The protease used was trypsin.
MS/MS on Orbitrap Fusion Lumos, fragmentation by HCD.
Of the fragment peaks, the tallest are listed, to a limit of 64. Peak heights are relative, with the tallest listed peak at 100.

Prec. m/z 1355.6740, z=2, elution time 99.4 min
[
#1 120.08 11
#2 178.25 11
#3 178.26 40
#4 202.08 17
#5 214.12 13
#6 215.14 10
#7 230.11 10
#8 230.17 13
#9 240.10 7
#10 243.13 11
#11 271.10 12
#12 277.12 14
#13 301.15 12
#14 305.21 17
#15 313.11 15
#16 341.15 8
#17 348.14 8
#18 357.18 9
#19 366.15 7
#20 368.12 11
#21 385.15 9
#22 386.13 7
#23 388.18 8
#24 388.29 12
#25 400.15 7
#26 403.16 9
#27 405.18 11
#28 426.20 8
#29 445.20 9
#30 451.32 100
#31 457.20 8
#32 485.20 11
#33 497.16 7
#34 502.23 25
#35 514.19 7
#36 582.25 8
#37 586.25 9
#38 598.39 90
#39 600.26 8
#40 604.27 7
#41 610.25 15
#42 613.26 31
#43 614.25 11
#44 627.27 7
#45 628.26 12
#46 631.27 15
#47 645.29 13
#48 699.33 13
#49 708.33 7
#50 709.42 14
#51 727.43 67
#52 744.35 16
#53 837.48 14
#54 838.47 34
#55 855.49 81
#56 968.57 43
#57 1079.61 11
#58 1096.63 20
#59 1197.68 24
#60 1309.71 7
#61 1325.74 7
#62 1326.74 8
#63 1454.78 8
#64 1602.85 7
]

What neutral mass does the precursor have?
2709.333 Da, which is the difference m/z − 1.00728 multiplied by 2.

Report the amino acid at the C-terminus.
Lysine (K)

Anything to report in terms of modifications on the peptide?
Yes. To report: a TMTpro tag on K21.

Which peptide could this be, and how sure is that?
IEGGSSNVFSMFEQTQIQEFK[+304.2071]
Est. probability: 99%

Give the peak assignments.
451.32 (y1 +K[+304.2071]), 598.39 (y2 +F), 727.43 (y3 +E), 855.49 (y4 +Q), 968.57 (y5 +I), 1096.63 (y6 +Q), 1197.68 (y7 +T), 1325.74 (y8 +Q), 1454.78 (y9 +E), 243.13 (b2 +IE), 357.18 (b4 +GG), 645.29 (b7 +SSN), 744.35 (b8 +V), 709.42 (y3-H2O), 837.48 (y4-H2O), 838.47 (y4-NH3), 1079.61 (y6-NH3), 426.20 (b5-H2O), 627.27 (b7-H2O), 628.26 (b7-NH3), 215.14 (a2), 202.08 (SN internal), 214.12 (NV internal), 230.11 (QT internal), 277.12 (FE internal), 301.15 (SNV internal), 348.14 (FSM-H2O internal), 366.15 (FSM internal), 388.18 (SSNV internal), 405.18 (FEQ internal), 120.08 (immonium F), 305.21 (cleaved tag), 1326.74 (y8 13C)

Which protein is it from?
Myosin regulatory light chain 2, ventricular/cardiac muscle isoform (Myl2, P51667), residues 10 to 30; it is shared, with other genes numbering 1.

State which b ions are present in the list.
b2, b4, b7 and b8.

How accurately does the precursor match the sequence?
+2.0 ppm, based on a calculated m/z of 1355.6713.